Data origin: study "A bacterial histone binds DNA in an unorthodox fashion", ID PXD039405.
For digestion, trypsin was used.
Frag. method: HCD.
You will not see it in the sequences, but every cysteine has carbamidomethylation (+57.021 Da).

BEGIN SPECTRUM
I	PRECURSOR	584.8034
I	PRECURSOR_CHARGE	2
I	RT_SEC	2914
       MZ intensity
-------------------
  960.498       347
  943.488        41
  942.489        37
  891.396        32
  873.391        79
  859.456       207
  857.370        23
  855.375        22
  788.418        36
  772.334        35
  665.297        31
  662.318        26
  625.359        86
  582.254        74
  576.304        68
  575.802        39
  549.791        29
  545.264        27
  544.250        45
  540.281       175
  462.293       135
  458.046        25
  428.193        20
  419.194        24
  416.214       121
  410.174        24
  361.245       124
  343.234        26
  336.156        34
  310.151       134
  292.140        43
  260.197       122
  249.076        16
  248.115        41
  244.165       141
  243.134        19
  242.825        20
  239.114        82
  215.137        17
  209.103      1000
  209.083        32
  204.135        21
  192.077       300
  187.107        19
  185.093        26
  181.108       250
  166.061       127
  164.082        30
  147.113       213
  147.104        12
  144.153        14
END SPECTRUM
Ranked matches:
* AHTAYYTTLK	confident, 99%
Calculated monoisotopic mass: 1167.5924 Da
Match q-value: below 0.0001
From protein: Adventurous gliding motility protein U (B9G79_11430, A0A1Z3N9J3)
Species: Bdellovibrio bacteriovorus
Residues whose order the peaks leave open: A1-H2
Fragment assignments: b2+ = 209.103 | y8+ = 960.498 | a2+ = 181.108 | y1+ = 147.113 | y7+ = 859.456 | y9-H2O++ = 540.281 | y4+ = 462.293 | b3+ = 310.151 | y3+ = 361.245 | y2+ = 260.197 | y5+ = 625.359 | int HT = 239.114 | b5+ = 544.250 | b3-H2O+ = 292.140 | y8-H2O+ isotope = 943.488 | prec-H2O++ = 575.802 | y8-H2O+ = 942.489 | y6+ = 788.418 | int TAY = 336.156 | b8-H2O+ = 891.396 | y3-H2O+ = 343.234 | int TL = 215.137